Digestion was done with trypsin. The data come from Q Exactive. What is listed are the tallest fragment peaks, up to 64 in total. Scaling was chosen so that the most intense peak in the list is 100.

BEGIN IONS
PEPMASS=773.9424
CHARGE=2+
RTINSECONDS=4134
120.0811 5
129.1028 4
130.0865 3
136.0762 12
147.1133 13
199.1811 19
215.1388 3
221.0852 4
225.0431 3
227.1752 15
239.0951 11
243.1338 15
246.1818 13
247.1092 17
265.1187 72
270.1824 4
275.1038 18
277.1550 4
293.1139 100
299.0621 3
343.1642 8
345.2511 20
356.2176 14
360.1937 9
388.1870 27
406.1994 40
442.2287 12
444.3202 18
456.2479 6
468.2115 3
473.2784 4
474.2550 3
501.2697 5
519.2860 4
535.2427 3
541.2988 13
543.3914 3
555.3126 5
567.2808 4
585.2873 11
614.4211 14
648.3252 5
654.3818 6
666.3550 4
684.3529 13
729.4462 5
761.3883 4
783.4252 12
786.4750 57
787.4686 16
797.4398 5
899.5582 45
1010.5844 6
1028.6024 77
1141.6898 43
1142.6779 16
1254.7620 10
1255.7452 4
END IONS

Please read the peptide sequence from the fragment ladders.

Precursor m/z = 773.9424, charge = 2+, neutral mass = 1545.870 Da.

Reading the y ions from the C-terminus, with water plus a proton (19.018) as the start:
y1 147.1133: +128.0955 = K
y2 246.1818: +99.0685 = V
y3 345.2511: +99.0693 = V
y4 444.3202: +99.0691 = V
y5 543.3914: +99.0712 = V
y6 614.4211: +71.0297 = A
y7 729.4462: +115.0251 = D
y8 786.4750: +57.0288 = G
y9 899.5582: +113.0832 = L/I
y10 1028.6024: +129.0442 = E
y11 1141.6898: +113.0874 = L/I
y12 1254.7620: +113.0722 = L/I
From: last y ion; to: whole peptide (MH+); difference: 292.12 = a gap that may be E + Y (this step gives no order)

In the b series, reading runs from the N-terminus and begins at a proton (1.007):
b2 293.1139: +292.1066 = a gap that may be E + Y (this step gives no order)
b3 406.1994: +113.0855 = L/I
b4 519.2860: +113.0866 = L/I
b5 648.3252: +129.0392 = E

Reading, N- to C-terminus: [gap 292.1066]LLELGDAVVVVK (unresolved stretches are given as masses). L is written for L/I.

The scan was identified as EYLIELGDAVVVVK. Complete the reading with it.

EY weighs 292.106, for the gap of 292.1066.
Peptide mass: 1545.865 Da (calculated).

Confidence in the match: firm
Fragment annotation:
y1	147.1133
y2	246.1818
y3	345.2511
y4	444.3202
y5	543.3914
y6	614.4211
y7	729.4462
y8	786.4750
y9	899.5582
y10	1028.6024
y11	1141.6898
y12	1254.7620
b2	293.1139
b3	406.1994
b4	519.2860
b5	648.3252
y1-H2O	129.1028
y1-NH3	130.0865
y10-H2O	1010.5844
b2-H2O	275.1038
b3-H2O	388.1870
b4-H2O	501.2697
a2	265.1187
int. LI-CO	199.1811
int. IE-CO	215.1388
int. LI	227.1752
int. IE	243.1338
int. AVV	270.1824
int. YL	277.1550
int. GDAV	343.1642
int. LIE	356.2176
imm(Y)	136.0762